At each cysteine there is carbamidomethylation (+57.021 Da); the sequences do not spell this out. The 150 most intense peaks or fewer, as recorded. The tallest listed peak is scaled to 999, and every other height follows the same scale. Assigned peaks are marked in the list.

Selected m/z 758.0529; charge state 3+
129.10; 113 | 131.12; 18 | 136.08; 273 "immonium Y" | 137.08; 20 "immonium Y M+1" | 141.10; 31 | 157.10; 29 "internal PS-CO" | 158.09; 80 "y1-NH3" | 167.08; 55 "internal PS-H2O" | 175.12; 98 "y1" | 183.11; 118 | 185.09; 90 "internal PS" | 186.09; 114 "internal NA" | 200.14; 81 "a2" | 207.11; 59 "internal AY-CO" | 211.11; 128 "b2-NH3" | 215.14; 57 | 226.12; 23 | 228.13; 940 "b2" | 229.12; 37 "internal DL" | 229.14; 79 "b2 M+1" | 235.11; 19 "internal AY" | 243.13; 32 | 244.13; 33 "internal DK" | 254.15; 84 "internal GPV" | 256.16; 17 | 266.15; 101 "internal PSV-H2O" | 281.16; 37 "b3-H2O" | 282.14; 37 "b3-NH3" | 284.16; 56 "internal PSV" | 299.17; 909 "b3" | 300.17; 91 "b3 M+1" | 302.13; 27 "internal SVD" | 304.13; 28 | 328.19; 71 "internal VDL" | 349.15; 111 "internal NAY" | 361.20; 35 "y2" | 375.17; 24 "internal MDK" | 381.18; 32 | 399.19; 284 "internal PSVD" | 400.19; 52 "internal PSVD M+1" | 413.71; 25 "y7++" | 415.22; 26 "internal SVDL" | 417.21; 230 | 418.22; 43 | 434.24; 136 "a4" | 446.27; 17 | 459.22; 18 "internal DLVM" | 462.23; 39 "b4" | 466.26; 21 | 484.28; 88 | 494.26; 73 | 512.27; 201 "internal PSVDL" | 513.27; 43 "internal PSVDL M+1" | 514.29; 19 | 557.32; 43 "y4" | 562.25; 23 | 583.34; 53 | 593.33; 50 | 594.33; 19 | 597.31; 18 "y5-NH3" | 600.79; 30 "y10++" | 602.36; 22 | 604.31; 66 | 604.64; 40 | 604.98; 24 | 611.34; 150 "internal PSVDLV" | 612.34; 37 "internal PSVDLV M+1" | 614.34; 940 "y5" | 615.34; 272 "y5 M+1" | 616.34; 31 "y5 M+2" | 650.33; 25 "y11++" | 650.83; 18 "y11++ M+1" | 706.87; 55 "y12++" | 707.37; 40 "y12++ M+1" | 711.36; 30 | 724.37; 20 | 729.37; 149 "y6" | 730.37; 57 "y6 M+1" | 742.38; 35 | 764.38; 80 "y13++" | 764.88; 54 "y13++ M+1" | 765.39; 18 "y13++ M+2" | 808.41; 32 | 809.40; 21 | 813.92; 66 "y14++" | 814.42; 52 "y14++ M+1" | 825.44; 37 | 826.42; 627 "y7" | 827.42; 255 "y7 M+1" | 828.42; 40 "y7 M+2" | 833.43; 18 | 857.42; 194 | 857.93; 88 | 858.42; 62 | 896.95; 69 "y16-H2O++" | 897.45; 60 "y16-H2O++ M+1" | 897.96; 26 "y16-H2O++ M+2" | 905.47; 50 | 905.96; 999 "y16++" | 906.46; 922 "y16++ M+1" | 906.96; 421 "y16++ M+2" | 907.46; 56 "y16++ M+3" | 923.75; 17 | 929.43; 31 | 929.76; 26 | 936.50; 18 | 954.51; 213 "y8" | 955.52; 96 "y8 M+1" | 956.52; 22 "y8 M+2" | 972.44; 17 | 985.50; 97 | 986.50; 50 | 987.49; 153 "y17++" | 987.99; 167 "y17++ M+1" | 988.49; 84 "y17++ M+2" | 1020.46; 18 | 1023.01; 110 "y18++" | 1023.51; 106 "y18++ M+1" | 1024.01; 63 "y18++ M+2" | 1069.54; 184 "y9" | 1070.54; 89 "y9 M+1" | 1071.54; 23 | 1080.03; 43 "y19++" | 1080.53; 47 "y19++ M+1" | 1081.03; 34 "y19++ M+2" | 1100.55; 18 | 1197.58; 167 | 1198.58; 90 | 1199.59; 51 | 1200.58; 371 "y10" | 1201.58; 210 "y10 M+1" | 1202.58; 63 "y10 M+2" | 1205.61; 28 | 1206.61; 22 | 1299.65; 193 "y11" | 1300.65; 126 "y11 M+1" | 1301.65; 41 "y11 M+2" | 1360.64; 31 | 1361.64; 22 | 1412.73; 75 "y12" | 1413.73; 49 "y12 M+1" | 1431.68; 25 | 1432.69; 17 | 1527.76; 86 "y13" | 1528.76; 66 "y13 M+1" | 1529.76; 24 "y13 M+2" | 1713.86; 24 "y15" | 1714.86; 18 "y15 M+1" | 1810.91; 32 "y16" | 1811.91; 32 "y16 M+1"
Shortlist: {"INAYPSVDLVMDKPN(deam)GPVWR": 0.99}
PTMs: deamidation on N15 | Chemical formula: C103H158N26O30S | Calculated mass: 2271.1358 Da | Backbone bonds with an ion: 18 of 19 | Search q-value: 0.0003 | Precursor neutral mass: 2271.137 Da | Residues the ladder does not order: P17-V18

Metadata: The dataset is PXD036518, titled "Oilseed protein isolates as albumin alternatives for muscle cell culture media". Cleaved with trypsin. Precursors were fragmented using HCD; instrument: Orbitrap Exploris 480.